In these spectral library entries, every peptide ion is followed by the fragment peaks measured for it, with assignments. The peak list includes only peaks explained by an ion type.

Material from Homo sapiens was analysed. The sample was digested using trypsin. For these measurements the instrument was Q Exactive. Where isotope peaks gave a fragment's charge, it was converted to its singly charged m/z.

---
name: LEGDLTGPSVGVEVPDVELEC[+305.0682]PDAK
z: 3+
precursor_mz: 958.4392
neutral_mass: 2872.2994
mz_array: [157.096, 213.086, 215.139, 218.150, 229.118, 243.133, 286.139, 312.154, 415.182, 430.230, 441.194, 528.268, 751.811, 838.309, 951.481, 967.352, 969.487, 1008.502, 1026.506, 1080.433, 1209.465, 1254.620, 1353.684, 1423.564, 1520.618]
intensity_array: [3, 11, 4, 5, 3, 3, 5, 4, 5, 9, 7, 3, 3, 10, 4, 4, 13, 4, 10, 11, 5, 21, 5, 5, 100]
ann: ["int. VG", "int. PD", "a2", "y2", "int. DL", "b2", "int. GDL", "int. VPD", "b4", "y4", "int. EVPD", "b5", "y11-H2O^2+", "y5", "b10-H2O", "y6", "b10", "b11-H2O", "b11", "y7", "y8", "b13", "b14", "y10", "y11"]
Assignment confidence: good, 90%

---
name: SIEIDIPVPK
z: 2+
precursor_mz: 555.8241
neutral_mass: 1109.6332
mz_array: [169.132, 173.128, 197.128, 201.123, 215.138, 226.152, 243.131, 244.164, 302.172, 326.170, 330.164, 340.152, 358.158, 425.238, 440.285, 471.241, 553.372, 668.393, 781.485, 892.515, 910.522]
intensity_array: [2, 100, 7, 34, 4, 3, 3, 52, 2, 3, 5, 2, 4, 4, 40, 3, 13, 20, 15, 4, 64]
ann: ["int. PV-CO", "a2", "int. PV", "b2", "int. IE-CO", "y2-H2O", "int. IE", "y2", "a3", "int. DIP", "b3", "int. EID-H2O", "int. EID", "b4-H2O", "y4", "int. IEID", "y5", "y6", "y7", "y8-H2O", "y8"]
Assignment confidence: firm, 99%

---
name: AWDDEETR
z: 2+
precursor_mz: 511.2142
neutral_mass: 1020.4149
mz_array: [158.092, 159.091, 175.118, 230.128, 258.123, 276.165, 405.204, 467.182, 534.252, 649.277, 764.303]
intensity_array: [11, 5, 14, 26, 11, 6, 4, 6, 4, 20, 100]
ann: ["y1-NH3", "Imm-W", "y1", "a2", "b2", "y2", "y3", "y7-NH3^2+", "y4", "y5", "y6"]
Assignment confidence: firm, 99%